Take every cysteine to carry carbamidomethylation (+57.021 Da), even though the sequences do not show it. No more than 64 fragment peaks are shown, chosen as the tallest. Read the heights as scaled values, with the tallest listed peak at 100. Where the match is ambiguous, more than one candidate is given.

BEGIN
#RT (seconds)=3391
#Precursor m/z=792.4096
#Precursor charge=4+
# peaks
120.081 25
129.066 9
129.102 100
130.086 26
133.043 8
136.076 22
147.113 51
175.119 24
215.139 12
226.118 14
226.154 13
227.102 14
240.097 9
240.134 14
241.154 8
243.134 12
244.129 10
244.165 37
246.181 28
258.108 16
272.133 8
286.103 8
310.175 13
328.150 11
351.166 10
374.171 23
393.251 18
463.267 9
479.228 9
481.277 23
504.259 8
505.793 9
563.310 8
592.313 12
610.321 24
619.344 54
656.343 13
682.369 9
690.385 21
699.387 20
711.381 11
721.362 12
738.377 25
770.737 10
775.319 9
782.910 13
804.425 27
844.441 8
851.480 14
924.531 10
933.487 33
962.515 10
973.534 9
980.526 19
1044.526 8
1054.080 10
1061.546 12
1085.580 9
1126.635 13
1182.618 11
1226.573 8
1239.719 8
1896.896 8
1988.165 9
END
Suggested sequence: (pyro)-QQKLEQLELEKQKLQEEQENAPEFVK
Probability: 90%
Could also be: none close
Molecular formula: C139H224N36O48
Precursor error: -3.2 ppm
Matched intensity: 56%
Bond coverage: 10 of 25
Observed mass: 3165.609 Da
Identified fragments: 120.081 (imm F) | 129.102 (y1-H2O) | 130.086 (y1-NH3) | 147.113 (y1) | 215.139 (internal LE-CO) | 227.102 (internal PE) | 240.097 (b2) | 243.134 (internal LE) | 246.181 (y2) | 258.108 (internal EQ) | 310.175 (y5^2) | 351.166 (b3-NH3) | 374.171 (internal PEF) | 393.251 (y3) | 463.267 (b4-H2O) | 481.277 (b4) | 592.313 (b5-H2O) | 610.321 (b5) | 619.344 (y5) | 690.385 (y6) | 721.362 (b6-NH3) | 738.377 (b6) | 804.425 (y7) | 851.480 (b14-H2O^2) | 980.526 (b16-NH3^2)

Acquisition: Sampled organism(s): Homo sapiens. Recorded for this sample: clinical group: histologically normal; time: fetal; material: gut; extract: basic reversed-phase peptide fractionation; method: basic reversed-phase fractionation, LTQ Orbitrap Elite; fraction: 15. The digesting enzyme was trypsin. Precursor fragmentation: HCD.